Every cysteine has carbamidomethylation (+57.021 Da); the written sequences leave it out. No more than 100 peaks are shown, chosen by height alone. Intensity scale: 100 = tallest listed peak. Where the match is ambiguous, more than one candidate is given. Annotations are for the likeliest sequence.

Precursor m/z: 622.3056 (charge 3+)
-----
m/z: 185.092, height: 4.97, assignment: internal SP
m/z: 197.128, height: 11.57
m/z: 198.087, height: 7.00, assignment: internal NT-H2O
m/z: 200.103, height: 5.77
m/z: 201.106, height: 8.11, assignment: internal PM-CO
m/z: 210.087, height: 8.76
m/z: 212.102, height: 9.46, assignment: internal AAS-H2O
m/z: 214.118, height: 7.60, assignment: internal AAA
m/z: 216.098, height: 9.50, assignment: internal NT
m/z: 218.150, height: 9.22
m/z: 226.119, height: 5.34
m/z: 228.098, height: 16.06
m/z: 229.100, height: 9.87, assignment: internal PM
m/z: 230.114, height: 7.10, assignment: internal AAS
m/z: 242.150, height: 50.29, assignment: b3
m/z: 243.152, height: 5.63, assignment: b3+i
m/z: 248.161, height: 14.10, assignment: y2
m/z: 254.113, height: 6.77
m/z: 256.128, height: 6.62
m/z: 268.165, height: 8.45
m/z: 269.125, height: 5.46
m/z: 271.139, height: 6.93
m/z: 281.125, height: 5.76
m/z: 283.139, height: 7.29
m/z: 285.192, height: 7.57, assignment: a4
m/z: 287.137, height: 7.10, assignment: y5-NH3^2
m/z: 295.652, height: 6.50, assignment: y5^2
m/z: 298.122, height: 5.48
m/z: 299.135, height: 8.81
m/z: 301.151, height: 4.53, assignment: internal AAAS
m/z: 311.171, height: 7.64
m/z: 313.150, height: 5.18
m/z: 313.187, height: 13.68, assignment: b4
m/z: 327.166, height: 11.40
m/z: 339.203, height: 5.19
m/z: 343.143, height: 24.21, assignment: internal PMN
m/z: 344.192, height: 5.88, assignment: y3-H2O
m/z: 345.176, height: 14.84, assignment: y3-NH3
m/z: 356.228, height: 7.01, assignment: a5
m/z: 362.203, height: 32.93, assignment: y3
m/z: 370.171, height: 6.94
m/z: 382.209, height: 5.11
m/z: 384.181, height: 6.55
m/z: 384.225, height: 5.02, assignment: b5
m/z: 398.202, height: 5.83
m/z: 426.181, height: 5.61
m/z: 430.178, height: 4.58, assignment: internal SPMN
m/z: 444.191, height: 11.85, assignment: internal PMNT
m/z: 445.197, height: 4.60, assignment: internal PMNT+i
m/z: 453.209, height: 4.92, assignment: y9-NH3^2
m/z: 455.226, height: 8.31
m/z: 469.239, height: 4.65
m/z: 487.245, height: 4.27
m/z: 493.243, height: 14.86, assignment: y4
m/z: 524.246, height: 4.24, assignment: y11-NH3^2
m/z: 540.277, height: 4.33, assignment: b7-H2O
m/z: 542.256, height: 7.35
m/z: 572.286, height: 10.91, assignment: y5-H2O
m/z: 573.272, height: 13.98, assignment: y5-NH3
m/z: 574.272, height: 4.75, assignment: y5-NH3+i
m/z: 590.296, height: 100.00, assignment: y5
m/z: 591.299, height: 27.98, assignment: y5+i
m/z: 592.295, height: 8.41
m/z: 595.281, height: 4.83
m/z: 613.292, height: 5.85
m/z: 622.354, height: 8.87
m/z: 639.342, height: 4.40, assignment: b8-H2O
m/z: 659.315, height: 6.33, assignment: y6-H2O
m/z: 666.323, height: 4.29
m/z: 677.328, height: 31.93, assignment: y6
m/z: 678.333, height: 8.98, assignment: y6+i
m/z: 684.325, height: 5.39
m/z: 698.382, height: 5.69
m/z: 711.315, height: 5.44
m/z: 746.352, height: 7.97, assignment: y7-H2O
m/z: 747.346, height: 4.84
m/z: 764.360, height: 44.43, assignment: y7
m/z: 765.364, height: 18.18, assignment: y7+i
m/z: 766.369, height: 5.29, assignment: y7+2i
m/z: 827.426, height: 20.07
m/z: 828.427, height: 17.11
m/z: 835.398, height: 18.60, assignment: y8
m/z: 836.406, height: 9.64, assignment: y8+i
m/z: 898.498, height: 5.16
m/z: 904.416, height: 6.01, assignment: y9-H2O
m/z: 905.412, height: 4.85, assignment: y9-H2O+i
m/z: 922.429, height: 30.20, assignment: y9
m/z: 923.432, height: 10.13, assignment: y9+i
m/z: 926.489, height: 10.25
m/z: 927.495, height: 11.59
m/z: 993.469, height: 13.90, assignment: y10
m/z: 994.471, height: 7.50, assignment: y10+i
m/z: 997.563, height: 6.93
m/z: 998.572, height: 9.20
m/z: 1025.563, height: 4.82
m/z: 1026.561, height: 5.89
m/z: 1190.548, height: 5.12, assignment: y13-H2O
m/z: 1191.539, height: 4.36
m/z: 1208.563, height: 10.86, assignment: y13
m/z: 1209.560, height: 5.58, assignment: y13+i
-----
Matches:
  GIAAASSVGSAASASSPMNTK, 99%
Modified residues: none; Theoretical neutral mass: 1863.8996 Da; Explained intensity: 67%; Bond coverage: 13 of 20; Protein match: Flagellar protofilament ribbon protein-like protein (LMXM_10_1190, E9ANC9); Position in protein: 18-38; Taxon: Leishmania mexicana; Precursor neutral mass: 1863.895 Da; Order not shown by the fragments: G1-A3, S6-V8, G9-A11, T20-K21
Another precursor seems to contribute: ERAVLEEVVAK (2+), giving y2 218.150, b6 698.382, b7 827.426, b8 926.489, b9 1025.563

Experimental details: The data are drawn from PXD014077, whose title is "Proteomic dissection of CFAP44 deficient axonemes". The analysed material came from Leishmania mexicana MHOM/GT/2001/U1103. Sample details: strain: MHOM/GT/2001/U1103 Cas9 T7; material: flagellar skeletons (axonemes) of promastigotes; genotype: parental (Cas9 T7); extract: detergent- and salt-insoluble flagellar skeleton fraction. Protease used: trypsin. Spectra were acquired by HCD fragmentation; the instrument was Q Exactive.